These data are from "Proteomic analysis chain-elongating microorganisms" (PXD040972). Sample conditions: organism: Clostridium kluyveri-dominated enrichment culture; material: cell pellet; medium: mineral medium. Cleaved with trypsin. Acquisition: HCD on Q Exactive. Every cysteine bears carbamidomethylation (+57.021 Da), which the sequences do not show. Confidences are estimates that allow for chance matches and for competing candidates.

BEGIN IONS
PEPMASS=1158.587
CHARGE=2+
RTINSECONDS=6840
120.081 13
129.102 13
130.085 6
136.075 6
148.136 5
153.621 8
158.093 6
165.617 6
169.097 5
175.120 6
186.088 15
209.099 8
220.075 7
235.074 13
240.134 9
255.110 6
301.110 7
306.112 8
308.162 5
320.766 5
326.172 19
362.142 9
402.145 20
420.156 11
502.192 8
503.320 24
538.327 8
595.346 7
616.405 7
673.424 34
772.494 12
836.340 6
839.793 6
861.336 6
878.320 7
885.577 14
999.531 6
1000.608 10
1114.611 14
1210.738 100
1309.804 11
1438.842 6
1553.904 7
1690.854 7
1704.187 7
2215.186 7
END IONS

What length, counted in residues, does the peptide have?
It has 22 residues.

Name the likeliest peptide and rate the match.
NASM[+15.9949]VDEDEVPLDIVGIGSIVK
How sure: 0.99

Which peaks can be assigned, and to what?
503.320 → y5
616.405 → y6
673.424 → y7
772.494 → y8
885.577 → y9
1000.608 → y10
1210.738 → y12
1309.804 → y13
1438.842 → y14
186.088 → b2
420.156 → b4
878.320 → b8
129.102 → y1-H2O
130.085 → y1-NH3
255.110 → b3-H2O
402.145 → b4-H2O
502.192 → b5-NH3
158.093 → a2
235.074 → int SM[+15.9949]
306.112 → int ASM[+15.9949]
308.162 → int EVP-H2O
326.172 → int EVP
362.142 → int M[+15.9949]VD
538.327 → int PLDIV
595.346 → int PLDIVG

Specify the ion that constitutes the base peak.
Peak at m/z 1210.738, assigned y12: the last 12 residues (PLDIVGIGSIVK), charge 1+.

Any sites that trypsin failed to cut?
Missed cleavages: none.